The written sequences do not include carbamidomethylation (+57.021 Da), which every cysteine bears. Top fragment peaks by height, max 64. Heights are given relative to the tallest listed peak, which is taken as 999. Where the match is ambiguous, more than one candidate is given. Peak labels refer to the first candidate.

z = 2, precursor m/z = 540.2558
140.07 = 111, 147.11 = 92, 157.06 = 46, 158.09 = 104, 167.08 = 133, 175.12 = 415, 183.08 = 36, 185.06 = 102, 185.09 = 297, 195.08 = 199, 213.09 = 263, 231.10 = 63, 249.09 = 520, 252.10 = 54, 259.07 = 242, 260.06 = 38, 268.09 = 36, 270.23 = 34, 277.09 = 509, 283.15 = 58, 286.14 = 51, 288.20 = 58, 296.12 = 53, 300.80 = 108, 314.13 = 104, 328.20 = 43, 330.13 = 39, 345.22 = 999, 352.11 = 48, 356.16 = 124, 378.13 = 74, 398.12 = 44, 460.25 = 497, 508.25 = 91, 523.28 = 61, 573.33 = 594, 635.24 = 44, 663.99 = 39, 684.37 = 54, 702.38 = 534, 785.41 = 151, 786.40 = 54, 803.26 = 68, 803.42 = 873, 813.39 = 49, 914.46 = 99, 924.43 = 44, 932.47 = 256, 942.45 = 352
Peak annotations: 345.22 [y3] | 803.42 [y7] | 573.33 [y5] | 702.38 [y6] | 249.09 [a2] | 277.09 [b2] | 460.25 [y4] | 175.12 [y1] | 213.09 [b2-CH4SO] | 932.47 [y8] | 259.07 [b2-H2O] | 785.41 [y7-H2O] | 158.09 [y1-NH3] | 314.13 [b3-CH4SO] | 914.46 [y8-H2O] | 508.25 [prec-CH4SO^2] | 378.13 [b3] | 231.10 [internal-ET] | 288.20 [y2] | 786.40 [y7-NH3] | 684.37 [y6-H2O] | 286.14 [internal-LDG] | 328.20 [y3-NH3]
Possible peptides:
#1 M[Oxidation]ETELDGLR (very high)
Molecular formula: C43H74N12O18S | Calculated mass: 1078.4965 Da | Bond coverage: 8 of 8 | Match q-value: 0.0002 | Protein match: 3-hydroxyanthranilate 3,4-dioxygenase (Haao, P46953) | Species: Rattus norvegicus

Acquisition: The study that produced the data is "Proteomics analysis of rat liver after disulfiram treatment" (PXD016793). The sample comes from Rattus norvegicus. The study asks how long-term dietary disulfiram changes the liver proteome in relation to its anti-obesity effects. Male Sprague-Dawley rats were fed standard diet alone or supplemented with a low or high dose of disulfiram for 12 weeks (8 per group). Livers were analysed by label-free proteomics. Conditions of this sample: strain: Sprague-Dawley; material: liver; treatment: none (standard diet alone); dose: 0 mg/kg body weight; medium: standard diet; time: 12 weeks. enzyme=trypsin. MS2 spectra: HCD, acquired on Q Exactive.